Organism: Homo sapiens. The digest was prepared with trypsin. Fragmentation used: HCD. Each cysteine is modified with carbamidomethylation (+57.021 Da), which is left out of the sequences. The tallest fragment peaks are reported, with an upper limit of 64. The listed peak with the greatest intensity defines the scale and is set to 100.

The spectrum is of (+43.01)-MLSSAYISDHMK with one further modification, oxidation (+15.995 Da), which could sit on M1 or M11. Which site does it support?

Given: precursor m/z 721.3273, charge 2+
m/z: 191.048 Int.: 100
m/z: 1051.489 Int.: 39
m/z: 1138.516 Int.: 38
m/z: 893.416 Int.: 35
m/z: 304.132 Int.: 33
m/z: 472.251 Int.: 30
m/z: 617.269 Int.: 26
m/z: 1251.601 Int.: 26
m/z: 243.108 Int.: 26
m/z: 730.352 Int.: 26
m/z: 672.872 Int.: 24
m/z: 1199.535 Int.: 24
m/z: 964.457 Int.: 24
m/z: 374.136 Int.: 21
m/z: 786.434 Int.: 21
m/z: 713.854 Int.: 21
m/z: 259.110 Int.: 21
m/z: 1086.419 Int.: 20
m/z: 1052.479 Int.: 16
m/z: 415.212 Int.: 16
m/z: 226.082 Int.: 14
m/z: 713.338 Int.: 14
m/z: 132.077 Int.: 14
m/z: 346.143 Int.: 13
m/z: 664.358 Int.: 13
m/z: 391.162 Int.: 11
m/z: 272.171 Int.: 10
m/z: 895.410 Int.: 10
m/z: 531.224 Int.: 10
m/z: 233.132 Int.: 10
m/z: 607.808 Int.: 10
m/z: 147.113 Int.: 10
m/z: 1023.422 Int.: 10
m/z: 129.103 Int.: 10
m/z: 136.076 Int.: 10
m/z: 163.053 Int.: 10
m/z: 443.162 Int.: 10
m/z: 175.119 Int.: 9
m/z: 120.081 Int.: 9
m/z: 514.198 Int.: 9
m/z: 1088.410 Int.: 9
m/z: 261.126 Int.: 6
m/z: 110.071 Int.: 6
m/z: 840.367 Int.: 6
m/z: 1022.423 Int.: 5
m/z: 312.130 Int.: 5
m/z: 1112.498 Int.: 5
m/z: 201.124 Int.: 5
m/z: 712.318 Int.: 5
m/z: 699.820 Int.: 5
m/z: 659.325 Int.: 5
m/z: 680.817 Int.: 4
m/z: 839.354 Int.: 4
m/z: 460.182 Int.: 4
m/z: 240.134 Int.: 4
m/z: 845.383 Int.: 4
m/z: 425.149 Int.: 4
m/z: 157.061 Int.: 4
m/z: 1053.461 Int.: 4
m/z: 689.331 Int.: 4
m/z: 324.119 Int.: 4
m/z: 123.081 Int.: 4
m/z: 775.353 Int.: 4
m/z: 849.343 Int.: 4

The ion evidence from b(1) at 191.048, y(9) at 1051.489 and y(10) at 1138.516 matches a modified M1 and not a modification on M11. Result: site M1, (+43.01)-M(+15.99)LSSAYISDHMK.

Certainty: very strong, 99%
Peaks accounted for:
147.113: y(1)
415.212: y(3)
617.269: y(5)
730.352: y(6)
893.416: y(7)
964.457: y(8)
1051.489: y(9)
1138.516: y(10)
1251.601: y(11)
191.048: b(1)
304.132: b(2)
391.162: b(3)
129.103: y(1)-H2O
261.126: y(2)-NH3
240.134: b(2)-CH4SO
460.182: b(4)-H2O
531.224: b(5)-H2O
163.053: a(1)
712.318: p-H2O^2
201.124: internal LS
110.071: immonium H
136.076: immonium Y